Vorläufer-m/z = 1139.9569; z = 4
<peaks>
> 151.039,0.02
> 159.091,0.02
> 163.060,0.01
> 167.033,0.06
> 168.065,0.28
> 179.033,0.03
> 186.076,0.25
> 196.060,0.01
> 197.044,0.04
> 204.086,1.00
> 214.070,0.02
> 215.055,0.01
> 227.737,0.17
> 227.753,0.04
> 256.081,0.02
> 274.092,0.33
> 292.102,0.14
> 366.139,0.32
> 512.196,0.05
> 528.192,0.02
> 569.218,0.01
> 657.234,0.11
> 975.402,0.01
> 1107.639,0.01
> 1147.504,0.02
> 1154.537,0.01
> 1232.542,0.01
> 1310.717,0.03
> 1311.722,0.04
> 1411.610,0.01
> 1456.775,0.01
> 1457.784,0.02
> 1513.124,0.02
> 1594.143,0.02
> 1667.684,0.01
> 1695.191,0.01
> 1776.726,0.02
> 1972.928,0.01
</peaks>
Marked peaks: no assignments
Leading candidate: unknown
Neutral mass: 4555.798 Da

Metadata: Digestion was done with trypsin. Fragmentation method: HCD.